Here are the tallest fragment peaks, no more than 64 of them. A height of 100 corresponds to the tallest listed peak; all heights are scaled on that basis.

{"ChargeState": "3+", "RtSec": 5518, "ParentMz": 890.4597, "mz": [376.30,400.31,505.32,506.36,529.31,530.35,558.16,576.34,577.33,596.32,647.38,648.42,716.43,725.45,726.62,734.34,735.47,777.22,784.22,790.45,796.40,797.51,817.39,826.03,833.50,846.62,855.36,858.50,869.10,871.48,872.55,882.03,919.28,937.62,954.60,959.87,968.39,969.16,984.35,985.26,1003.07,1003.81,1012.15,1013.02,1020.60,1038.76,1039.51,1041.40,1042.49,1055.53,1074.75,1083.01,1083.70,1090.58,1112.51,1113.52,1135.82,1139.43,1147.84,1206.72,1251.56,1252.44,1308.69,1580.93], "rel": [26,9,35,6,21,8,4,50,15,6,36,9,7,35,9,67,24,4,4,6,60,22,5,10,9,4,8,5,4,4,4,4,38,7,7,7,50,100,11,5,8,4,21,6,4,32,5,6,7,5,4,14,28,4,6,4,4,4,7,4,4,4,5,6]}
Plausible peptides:
1. (+229.16)-AVEPVAPQNADEEAEGVSAAEK(+229.16) - 99%
Molecular formula: C108[13C]8H187N27[15N]2O42
Calculated monoisotopic mass: 2668.3597 Da
Cleavages seen: 13 of 21
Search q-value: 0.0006
Protein match: Methionine aminopeptidase 2 (PAPYR_4890, A0ABQ8UIP8)
Organism: Paratrimastix pyriformis
Fragment assignments: 734.34 is y5, 796.40 is b6, 576.34 is y3, 968.39 is b17++, 919.28 is b16++, 647.38 is y4, 725.45 is b5, 505.32 is y2, 1038.76 is b19-H2O++, 376.30 is y1, 735.47 is y5 iso1, 797.51 is b6 iso1, 1012.15 is b18++, 529.31 is b3, 577.33 is y3 iso1, 1083.01 is b20++, 826.03 is b14++, 648.42 is y4 iso1, 726.62 is b5 iso1, 400.31 is b2, 833.50 is y6, 1003.07 is b18-H2O++, 530.35 is b3 iso1, 716.43 is y5-H2O, 937.62 is y16++, 506.36 is y2 iso1, 790.45 is b13++, 872.55 is y7-H2O, 1090.58 is y9, 1206.72 is b10

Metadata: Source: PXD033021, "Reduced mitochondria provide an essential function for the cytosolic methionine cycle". Sample source (organism): Paratrimastix pyriformis. Sample conditions: material: cells; tmt channels: differential centrifugation subcellular fractions (LOPIT). The protease here was trypsin. Setup: Orbitrap Fusion, CID. Fragment m/z values are accurate only to about 0.5.